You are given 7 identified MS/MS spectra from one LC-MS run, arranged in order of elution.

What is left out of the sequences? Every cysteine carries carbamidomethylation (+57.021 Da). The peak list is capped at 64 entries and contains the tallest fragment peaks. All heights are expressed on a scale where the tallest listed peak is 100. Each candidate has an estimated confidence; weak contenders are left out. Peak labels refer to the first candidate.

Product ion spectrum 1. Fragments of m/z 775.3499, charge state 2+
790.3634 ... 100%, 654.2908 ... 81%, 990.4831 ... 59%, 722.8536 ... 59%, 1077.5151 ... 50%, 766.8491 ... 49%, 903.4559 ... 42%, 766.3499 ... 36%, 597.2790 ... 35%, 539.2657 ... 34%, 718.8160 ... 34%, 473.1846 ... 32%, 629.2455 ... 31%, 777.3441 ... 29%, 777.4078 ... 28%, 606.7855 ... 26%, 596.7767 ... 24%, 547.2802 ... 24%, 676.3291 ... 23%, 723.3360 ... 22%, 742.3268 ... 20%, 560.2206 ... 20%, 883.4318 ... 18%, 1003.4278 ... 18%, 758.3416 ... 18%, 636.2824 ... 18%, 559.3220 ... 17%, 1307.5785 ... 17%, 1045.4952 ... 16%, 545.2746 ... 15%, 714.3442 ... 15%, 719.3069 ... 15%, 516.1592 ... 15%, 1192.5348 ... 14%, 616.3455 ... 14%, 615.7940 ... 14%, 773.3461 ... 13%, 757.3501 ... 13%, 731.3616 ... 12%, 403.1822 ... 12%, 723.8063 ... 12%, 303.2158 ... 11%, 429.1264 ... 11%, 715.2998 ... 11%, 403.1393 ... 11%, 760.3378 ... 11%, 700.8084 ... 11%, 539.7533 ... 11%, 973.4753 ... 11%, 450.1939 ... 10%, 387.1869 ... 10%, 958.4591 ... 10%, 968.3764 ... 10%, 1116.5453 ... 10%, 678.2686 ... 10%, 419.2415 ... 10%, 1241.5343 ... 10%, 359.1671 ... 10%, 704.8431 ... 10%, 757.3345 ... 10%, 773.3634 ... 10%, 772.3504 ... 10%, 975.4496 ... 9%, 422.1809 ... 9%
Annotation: 303.2158 -> y2 +RK, 547.2802 -> y4 +ED, 676.3291 -> y5 +E, 790.3634 -> y6 +N, 903.4559 -> y7 +I, 990.4831 -> y8 +S, 1077.5151 -> y9 +S, 539.2657 -> y9++, 1192.5348 -> y10 +D, 596.7767 -> y10++, 1307.5785 -> y11 +D, 654.2908 -> y11++, 718.8160 -> y12++ +E, 473.1846 -> b4, 560.2206 -> b5 +S, 760.3378 -> b7 +SI, 1003.4278 -> b9 +NE, 772.3504 -> y6-H2O, 773.3461 -> y6-NH3, 973.4753 -> y8-NH3, 629.2455 -> b6-H2O, 742.3268 -> b7-H2O, 766.3499 -> precursor-H2O++, 766.8491 -> precursor-NH3++, 403.1822 -> int(DSSI), 597.2790 -> y10++ isotope
Peptide call: LEDDSSINEEDRK
How sure: 99%

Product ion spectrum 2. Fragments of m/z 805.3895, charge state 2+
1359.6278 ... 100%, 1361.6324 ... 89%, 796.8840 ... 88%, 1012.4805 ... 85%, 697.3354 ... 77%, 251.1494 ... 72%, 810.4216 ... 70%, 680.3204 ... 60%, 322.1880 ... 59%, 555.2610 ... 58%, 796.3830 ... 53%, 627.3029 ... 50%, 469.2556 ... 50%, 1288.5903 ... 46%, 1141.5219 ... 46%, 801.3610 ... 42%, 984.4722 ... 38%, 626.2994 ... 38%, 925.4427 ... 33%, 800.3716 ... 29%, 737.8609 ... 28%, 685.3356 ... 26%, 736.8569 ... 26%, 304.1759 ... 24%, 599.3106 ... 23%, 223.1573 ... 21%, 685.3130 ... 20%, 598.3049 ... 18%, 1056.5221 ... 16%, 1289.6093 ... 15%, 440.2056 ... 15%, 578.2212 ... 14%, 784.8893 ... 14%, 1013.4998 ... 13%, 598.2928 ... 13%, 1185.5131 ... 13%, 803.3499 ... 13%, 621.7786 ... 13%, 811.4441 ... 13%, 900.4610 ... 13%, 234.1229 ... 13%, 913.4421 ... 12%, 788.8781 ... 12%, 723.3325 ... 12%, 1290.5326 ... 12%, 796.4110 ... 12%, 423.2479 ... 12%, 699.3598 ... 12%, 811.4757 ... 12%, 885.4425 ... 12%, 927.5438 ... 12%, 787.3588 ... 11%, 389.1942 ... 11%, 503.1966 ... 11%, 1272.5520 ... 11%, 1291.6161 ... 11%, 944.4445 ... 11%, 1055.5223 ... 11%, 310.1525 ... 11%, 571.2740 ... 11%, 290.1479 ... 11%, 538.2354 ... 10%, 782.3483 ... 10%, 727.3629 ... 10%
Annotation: 290.1479 -> y2 +DR, 555.2610 -> y4 +HQ, 626.2994 -> y5 +A, 697.3354 -> y6 +A, 810.4216 -> y7 +L, 925.4427 -> y8 +D, 1012.4805 -> y9 +S, 1141.5219 -> y10 +E, 571.2740 -> y10++, 1288.5903 -> y11 +F, 1359.6278 -> y12 +A, 680.3204 -> y12++, 736.8569 -> y13++ +L, 251.1494 -> b2 +HL, 322.1880 -> b3 +A, 469.2556 -> b4 +F, 598.2928 -> b5 +E, 685.3356 -> b6 +S, 800.3716 -> b7 +D, 913.4421 -> b8 +L, 984.4722 -> b9 +A, 1055.5223 -> b10 +A, 538.2354 -> y4-NH3, 304.1759 -> b3-H2O, 782.3483 -> b7-H2O, 223.1573 -> a2, 885.4425 -> a8, 796.3830 -> precursor-H2O++, 796.8840 -> precursor-NH3++
Peptide call: HLAFESDLAAHQDR
How sure: 99%

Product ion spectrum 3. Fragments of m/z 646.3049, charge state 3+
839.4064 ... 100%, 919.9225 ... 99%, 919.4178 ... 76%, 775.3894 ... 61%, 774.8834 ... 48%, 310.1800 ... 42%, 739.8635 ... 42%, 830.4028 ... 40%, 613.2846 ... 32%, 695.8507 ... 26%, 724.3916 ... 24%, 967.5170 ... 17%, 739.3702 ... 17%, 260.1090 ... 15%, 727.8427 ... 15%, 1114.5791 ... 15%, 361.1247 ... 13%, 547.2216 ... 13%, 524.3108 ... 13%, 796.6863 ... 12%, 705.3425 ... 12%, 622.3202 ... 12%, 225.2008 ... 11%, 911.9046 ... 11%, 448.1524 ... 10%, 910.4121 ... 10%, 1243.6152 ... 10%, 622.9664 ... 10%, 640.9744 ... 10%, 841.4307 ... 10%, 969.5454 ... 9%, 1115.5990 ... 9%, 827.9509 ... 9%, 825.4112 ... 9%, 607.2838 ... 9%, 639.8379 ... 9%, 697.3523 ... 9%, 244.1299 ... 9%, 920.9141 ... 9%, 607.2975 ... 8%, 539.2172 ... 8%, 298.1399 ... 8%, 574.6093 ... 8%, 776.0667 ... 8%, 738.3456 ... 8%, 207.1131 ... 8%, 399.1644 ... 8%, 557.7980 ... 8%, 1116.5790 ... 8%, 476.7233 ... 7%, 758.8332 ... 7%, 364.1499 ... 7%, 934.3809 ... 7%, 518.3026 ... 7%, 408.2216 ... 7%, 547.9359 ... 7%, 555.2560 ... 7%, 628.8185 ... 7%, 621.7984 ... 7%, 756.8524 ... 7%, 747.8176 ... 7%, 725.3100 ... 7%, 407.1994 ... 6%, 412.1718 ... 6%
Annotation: 310.1800 -> y2 +YK, 524.3108 -> y4 +TL, 724.3916 -> y6 +AE, 967.5170 -> y8 +DK, 1114.5791 -> y9 +F, 557.7980 -> y9++, 1243.6152 -> y10 +E, 622.3202 -> y10++, 695.8507 -> y11++ +F, 739.3702 -> y12++ +S, 774.8834 -> y13++ +A, 839.4064 -> y14++ +E, 919.4178 -> y15++ +C, 613.2846 -> y15+++, 260.1090 -> b2 +VC, 547.2216 -> b5 +EAS, 830.4028 -> y14-H2O++, 910.4121 -> y15-H2O++, 244.1299 -> int(DK), 364.1499 -> int(SFE), 448.1524 -> int(CEAS), 539.2172 -> int(FEFD), 775.3894 -> y13++ isotope, 919.9225 -> y15++ isotope
Peptide call: VCEASFEFDKAETLYK
How sure: 99%

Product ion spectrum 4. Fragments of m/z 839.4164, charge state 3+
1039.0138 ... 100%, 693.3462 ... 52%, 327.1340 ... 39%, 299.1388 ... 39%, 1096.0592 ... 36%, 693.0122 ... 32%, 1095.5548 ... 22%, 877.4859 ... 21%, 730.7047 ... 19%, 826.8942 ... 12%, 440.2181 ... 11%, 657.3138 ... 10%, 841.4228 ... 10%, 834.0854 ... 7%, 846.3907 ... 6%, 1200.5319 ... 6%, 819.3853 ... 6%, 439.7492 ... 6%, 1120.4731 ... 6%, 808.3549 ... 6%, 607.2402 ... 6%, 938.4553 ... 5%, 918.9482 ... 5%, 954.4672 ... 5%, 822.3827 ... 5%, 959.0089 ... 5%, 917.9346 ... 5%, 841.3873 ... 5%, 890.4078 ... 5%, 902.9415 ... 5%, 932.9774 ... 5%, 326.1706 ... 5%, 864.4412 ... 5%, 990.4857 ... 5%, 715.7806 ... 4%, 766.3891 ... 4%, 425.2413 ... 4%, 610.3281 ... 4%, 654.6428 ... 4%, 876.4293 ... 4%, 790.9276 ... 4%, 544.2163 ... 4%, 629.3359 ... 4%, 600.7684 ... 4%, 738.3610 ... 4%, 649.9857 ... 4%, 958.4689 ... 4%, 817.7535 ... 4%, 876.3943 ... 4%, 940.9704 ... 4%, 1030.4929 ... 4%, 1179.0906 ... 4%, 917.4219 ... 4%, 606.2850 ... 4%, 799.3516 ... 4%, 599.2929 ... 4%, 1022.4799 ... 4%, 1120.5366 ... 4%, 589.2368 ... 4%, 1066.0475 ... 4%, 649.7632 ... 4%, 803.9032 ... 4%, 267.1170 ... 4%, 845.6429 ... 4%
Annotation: 877.4859 -> y8, 826.8942 -> y14++, 876.4293 -> y15++ +V, 932.9774 -> y16++ +L, 990.4857 -> y17++ +D, 1039.0138 -> y18++ +P, 693.0122 -> y18+++, 1095.5548 -> y19++ +L, 730.7047 -> y19+++, 327.1340 -> b2 +YY, 440.2181 -> b3 +L, 1030.4929 -> y18-NH3++, 299.1388 -> a2, 326.1706 -> int(LPD), 425.2413 -> int(PDLV), 693.3462 -> y18+++ isotope, 1096.0592 -> y19++ isotope
Peptide call: YYLPDLVEMHNYTPAHSIQPK
How sure: 90%

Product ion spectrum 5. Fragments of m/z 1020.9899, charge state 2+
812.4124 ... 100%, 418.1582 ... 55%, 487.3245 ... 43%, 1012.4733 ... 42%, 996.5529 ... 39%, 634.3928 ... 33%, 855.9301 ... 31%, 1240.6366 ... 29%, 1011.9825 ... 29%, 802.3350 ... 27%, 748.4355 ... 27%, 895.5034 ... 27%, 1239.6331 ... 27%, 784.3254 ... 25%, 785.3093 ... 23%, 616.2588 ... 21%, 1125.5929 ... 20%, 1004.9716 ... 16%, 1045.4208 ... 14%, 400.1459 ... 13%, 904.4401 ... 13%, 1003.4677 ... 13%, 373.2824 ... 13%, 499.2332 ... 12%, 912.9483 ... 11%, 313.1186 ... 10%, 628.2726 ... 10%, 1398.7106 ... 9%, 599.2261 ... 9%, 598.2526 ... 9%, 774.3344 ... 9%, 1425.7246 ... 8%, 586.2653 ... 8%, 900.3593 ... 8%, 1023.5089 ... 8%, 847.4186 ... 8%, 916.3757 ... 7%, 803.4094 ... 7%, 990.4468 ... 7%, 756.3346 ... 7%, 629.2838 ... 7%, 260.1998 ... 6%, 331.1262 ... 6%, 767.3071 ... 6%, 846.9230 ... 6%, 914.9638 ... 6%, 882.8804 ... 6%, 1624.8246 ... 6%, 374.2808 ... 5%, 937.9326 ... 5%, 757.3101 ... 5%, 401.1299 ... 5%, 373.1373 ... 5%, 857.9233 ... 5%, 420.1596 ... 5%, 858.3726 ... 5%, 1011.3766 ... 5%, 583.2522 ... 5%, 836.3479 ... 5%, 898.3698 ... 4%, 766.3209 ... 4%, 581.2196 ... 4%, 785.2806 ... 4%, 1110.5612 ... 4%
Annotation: 260.1998 -> y2 +LK, 373.2824 -> y3 +L, 487.3245 -> y4 +N, 634.3928 -> y5 +F, 748.4355 -> y6 +N, 895.5034 -> y7 +F, 996.5529 -> y8 +T, 1125.5929 -> y9 +E, 1239.6331 -> y10 +N, 1425.7246 -> y11 +W, 812.4124 -> y13++ +PT, 855.9301 -> y14++ +S, 912.9483 -> y15++ +N, 331.1262 -> b3 +DTN, 418.1582 -> b4 +S, 616.2588 -> b6 +PT, 802.3350 -> b7 +W, 916.3757 -> b8 +N, 1045.4208 -> b9 +E, 803.4094 -> y13-H2O++, 846.9230 -> y14-H2O++, 847.4186 -> y14-NH3++, 904.4401 -> y15-NH3++, 313.1186 -> b3-H2O, 400.1459 -> b4-H2O, 401.1299 -> b4-NH3, 598.2526 -> b6-H2O, 599.2261 -> b6-NH3, 784.3254 -> b7-H2O, 785.3093 -> b7-NH3, 898.3698 -> b8-H2O, 1011.9825 -> precursor-H2O++, 1012.4733 -> precursor-NH3++, 499.2332 -> int(PTWN), 628.2726 -> int(PTWNE), 1240.6366 -> y10 isotope
Peptide call: DTNSPTWNETFNFNLLK
How sure: 99%

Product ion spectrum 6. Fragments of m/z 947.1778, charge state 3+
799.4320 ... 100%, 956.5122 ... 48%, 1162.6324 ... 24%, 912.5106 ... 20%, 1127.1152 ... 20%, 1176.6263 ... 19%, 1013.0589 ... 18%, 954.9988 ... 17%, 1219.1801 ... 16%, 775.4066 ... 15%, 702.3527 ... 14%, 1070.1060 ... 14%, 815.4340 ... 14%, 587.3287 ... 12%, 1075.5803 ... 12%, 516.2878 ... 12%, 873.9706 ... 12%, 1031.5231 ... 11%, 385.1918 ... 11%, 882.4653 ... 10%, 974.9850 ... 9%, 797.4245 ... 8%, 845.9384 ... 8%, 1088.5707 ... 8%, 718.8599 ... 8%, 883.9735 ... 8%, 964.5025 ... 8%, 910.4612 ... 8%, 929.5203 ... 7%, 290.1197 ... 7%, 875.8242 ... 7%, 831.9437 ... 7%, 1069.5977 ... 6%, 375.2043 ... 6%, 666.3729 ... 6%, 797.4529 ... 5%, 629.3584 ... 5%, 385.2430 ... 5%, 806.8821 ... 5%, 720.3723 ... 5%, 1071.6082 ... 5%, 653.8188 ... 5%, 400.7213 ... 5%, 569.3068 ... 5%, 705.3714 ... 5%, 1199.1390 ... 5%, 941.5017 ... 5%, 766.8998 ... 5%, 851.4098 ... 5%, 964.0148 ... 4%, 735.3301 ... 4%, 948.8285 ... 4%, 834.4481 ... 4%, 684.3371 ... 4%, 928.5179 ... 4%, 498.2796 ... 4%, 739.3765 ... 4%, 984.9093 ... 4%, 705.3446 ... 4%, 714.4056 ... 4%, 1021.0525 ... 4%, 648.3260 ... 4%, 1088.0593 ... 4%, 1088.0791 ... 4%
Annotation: 629.3584 -> y11++, 956.5122 -> y17++, 1013.0589 -> y18++ +L, 1069.5977 -> y19++ +I, 1127.1152 -> y20++ +D, 1219.1801 -> y22++ +LA, 290.1197 -> b3 +AMS, 516.2878 -> b5 +IL, 587.3287 -> b6 +A, 702.3527 -> b7 +D, 815.4340 -> b8 +I, 928.5179 -> b9 +L, 1162.6324 -> b22++, 400.7213 -> y7-NH3++, 385.1918 -> b4-H2O, 498.2796 -> b5-H2O, 569.3068 -> b6-H2O, 684.3371 -> b7-H2O, 797.4245 -> b8-H2O, 941.5017 -> precursor-NH3+++, 385.2430 -> int(SILA), 1070.1060 -> y19++ isotope
Peptide call: AMSILADILPIMAQNQGVRPGFVELR
How sure: 90%

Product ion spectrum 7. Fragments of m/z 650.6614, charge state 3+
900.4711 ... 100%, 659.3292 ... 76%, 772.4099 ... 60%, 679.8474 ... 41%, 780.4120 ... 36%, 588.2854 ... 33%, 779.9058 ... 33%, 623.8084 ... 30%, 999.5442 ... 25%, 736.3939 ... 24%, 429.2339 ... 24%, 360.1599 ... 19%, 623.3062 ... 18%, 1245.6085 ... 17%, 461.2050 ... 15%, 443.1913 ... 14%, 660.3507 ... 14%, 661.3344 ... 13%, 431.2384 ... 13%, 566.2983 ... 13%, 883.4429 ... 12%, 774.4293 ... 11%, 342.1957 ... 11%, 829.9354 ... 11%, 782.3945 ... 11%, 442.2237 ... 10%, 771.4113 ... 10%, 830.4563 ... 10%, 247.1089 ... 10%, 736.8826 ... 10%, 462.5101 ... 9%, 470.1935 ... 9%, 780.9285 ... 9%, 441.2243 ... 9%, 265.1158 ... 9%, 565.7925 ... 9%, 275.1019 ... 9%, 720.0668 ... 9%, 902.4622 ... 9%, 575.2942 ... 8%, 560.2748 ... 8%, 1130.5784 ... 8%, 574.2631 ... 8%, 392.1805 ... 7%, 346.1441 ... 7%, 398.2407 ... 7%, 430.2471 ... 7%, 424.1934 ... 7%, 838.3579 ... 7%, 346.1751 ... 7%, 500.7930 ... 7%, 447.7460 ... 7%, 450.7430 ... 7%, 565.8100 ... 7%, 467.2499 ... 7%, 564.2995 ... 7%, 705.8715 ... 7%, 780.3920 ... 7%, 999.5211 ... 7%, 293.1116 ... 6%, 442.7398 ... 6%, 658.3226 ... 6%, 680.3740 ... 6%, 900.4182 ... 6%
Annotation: 441.2243 -> y3 +HER, 588.2854 -> y4 +F, 659.3292 -> y5 +A, 772.4099 -> y6 +L, 900.4711 -> y7 +Q, 450.7430 -> y7++, 999.5442 -> y8 +V, 1130.5784 -> y9 +M, 565.7925 -> y9++, 1245.6085 -> y10 +D, 623.3062 -> y10++, 679.8474 -> y11++ +L, 736.3939 -> y12++ +L, 779.9058 -> y13++ +S, 293.1116 -> b2 +EY, 392.1805 -> b3 +V, 424.1934 -> y3-NH3, 883.4429 -> y7-NH3, 442.2237 -> y7-NH3++, 902.4622 -> y15-NH3++, 275.1019 -> b2-H2O, 461.2050 -> b4-H2O, 265.1158 -> a2, 346.1441 -> int(DMV), 360.1599 -> int(LDM), 429.2339 -> int(SLLD), 780.4120 -> y13++ isotope
Peptide call: EYVSLLDMVQLAFHER
How sure: 99%

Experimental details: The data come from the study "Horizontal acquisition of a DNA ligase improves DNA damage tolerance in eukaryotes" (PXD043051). Sample source (organism): Adineta vaga. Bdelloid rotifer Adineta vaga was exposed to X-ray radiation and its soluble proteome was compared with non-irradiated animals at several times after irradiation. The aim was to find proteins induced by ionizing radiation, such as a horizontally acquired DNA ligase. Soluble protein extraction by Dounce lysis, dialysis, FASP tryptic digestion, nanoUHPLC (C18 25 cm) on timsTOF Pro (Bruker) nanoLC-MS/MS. Sample conditions: material: whole animal soluble protein extract. Proteolysis was carried out with trypsin. Acquisition was done on timsTOF Pro.